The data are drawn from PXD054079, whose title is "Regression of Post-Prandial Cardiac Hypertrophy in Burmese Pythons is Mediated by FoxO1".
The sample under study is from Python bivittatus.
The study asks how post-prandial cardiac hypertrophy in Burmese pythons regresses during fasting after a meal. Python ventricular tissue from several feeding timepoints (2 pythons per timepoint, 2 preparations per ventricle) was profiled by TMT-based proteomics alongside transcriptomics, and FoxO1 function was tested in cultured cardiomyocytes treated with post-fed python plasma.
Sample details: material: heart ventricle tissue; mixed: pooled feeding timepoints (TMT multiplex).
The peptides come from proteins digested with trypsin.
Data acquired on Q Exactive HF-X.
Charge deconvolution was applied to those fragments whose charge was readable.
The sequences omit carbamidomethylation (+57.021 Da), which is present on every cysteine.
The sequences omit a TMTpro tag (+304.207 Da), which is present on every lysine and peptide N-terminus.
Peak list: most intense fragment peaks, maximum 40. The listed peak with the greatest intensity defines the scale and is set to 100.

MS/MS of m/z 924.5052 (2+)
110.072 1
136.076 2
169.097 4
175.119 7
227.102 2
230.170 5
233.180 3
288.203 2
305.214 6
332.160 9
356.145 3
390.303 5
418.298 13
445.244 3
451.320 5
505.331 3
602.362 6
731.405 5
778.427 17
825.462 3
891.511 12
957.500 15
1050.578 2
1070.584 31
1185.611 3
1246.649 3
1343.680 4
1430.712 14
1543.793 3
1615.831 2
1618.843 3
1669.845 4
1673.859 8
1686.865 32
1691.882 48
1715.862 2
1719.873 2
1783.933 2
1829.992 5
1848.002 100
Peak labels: y1 (175.119); y2 (288.203); cleaved tag (305.214); internal PEE (356.145); a1 (390.303); b1 (418.298); b2 (505.331); y5 (602.362); y6 (731.405); b5 (778.427); b6 (891.511); y8 (957.500); y9 (1070.584); y10 (1185.611); b9 (1246.649); y12 (1343.680); y13 (1430.712); b12-NH3 (1543.793); precursor (1848.002)
Peptide candidates: {"LSGTDIPEEVQSIR": "99%"}
PTMs: only the fixed ones
Calculated monoisotopic mass: 1846.9961 Da
Precursor mass error: -0.1 ppm
Cleavages seen: 9 of 13
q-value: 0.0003
Protein: Coiled-coil domain-containing protein 22 (CCDC22, A0A9F2KUU5)
Taxon: Python bivittatus